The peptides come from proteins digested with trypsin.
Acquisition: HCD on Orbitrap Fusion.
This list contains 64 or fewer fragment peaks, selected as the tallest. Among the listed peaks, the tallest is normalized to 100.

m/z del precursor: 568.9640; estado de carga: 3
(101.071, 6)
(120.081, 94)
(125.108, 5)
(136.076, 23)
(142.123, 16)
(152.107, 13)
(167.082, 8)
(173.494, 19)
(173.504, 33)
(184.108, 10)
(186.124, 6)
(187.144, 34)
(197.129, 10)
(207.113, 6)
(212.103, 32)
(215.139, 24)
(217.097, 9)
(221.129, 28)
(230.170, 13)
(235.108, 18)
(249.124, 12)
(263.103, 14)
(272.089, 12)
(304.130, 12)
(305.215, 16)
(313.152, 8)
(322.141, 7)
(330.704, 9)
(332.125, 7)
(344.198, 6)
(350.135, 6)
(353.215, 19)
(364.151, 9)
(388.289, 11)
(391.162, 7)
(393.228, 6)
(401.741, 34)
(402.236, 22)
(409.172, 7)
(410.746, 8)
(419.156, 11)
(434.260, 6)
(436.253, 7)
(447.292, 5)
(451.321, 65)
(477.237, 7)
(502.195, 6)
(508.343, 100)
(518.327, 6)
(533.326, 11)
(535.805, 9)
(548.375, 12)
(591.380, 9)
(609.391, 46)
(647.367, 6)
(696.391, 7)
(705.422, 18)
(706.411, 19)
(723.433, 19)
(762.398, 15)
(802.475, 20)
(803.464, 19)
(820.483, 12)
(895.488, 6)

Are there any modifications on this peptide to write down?
Yes, the peptide is modified: a TMTpro tag on K13.

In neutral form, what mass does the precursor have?
The neutral mass is 1703.870 Da, from (m/z − 1.00728) × 3.

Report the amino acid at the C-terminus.
Lysine, symbol K.

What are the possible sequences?
LTFDSSFSPNTGK(+304.21), 99%

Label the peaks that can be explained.
451.321: y(1)+ | 508.343: y(2)+ | 609.391: y(3)+ | 723.433: y(4)+ | 820.483: y(5)+ | 410.746: y(5)++ | 215.139: b(2)+ | 477.237: b(4)+ | 591.380: y(3)-H2O+ | 705.422: y(4)-H2O+ | 706.411: y(4)-NH3+ | 353.215: y(4)-H2O++ | 802.475: y(5)-H2O+ | 803.464: y(5)-NH3+ | 401.741: y(5)-H2O++ | 402.236: y(5)-NH3++ | 197.129: b(2)-H2O+ | 344.198: b(3)-H2O+ | 187.144: a(2)+ | 184.108: PN-CO internal | 207.113: SF-CO internal | 212.103: PN internal | 217.097: SF-H2O internal | 221.129: TF-CO internal | 235.108: SF internal | 249.124: TF internal | 263.103: FD internal | 304.130: SSF-H2O internal | 313.152: PNT internal | 322.141: SSF internal | 332.125: FDS-H2O internal | 350.135: FDS internal | 364.151: TFD internal | 409.172: SSFS internal | 120.081: immonium F | 305.215: whole tag

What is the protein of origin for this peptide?
Non-selective voltage-gated ion channel VDAC1 (Vdac1, Q60932), residues 110 to 122.

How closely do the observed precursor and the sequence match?
Using the theoretical m/z of 568.9636, one obtains an error of +0.6 ppm.